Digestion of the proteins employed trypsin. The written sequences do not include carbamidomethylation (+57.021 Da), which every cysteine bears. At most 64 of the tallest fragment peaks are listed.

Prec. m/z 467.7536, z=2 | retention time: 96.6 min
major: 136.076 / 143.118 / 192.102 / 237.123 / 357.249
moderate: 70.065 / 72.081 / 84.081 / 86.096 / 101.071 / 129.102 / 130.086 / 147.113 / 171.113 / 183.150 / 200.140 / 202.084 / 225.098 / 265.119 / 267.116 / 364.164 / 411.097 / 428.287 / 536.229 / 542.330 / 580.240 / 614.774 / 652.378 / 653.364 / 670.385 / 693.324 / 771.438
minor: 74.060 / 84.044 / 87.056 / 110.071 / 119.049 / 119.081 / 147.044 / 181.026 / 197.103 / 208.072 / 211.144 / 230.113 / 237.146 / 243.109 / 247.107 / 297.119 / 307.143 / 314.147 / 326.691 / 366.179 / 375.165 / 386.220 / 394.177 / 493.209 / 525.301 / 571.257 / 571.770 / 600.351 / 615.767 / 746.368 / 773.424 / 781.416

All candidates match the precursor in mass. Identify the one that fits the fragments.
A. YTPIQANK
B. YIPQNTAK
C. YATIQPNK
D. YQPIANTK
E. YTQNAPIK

Choice E, YTQNAPIK. How many b and y ions does each candidate match? 5 for A, 3 for B, 3 for C, 3 for D and 8 for E.

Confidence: firm, 99%
Peak annotations: 70.065: immonium P, 74.060: immonium T, 84.044: immonium Q-NH3, 84.081: immonium K-NH3, 86.096: immonium L/I, 87.056: immonium N, 101.071: immonium Q, 129.102: y1-H2O+, 130.086: y1-NH3+, 136.076: immonium Y, 147.113: y1+, 183.150: internal PI-CO, 211.144: internal PI, 230.113: internal TQ, 237.123: a2+, 243.109: internal QN, 247.107: b2-H2O+, 265.119: b2+, 314.147: internal QNA, 357.249: y3+, 375.165: b3-H2O+, 386.220: y7++, 428.287: y4+, 525.301: y5-NH3+, 542.330: y5+, 653.364: y6-NH3+, 670.385: y6+, 771.438: y7+